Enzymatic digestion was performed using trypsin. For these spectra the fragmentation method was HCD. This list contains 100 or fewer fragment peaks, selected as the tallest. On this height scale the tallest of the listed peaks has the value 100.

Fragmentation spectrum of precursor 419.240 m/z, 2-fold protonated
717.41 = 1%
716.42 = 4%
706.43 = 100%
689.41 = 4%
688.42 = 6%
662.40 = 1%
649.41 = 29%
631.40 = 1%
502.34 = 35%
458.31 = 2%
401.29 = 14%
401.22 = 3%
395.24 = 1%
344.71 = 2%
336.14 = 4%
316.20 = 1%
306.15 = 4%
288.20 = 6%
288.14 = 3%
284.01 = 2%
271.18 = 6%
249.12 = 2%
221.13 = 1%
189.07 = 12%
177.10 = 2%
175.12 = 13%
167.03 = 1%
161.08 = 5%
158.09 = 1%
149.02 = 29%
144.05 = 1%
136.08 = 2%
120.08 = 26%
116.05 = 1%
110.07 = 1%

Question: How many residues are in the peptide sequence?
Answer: Number of residues: 7.

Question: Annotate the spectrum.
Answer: y1 (175.12), y2 (288.20), y3 (401.29), y4 (502.34), y5 (649.41), y6 (706.43), b2 (189.07), b3 (336.14), y1-NH3 (158.09), y2-NH3 (271.18), y5-H2O (631.40), y5-H2O^2+ (316.20), y6-H2O (688.42), y6-NH3 (689.41), y6-H2O^2+ (344.71), a2 (161.08), internal FT-CO (221.13), internal FT (249.12), internal GFT-H2O (288.14), internal GFT (306.15), Imm-F (120.08)

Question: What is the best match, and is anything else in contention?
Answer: MGFTIIR (almost certain, 99%)

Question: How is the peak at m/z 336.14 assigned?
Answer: The m/z 336.14 peak is b3, meaning the first 3 residues (MGF), charge 1+.

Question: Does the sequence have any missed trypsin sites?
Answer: No, none.

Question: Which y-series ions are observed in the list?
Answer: y1, y2, y3, y4, y5 and y6.

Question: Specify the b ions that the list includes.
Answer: b2 and b3.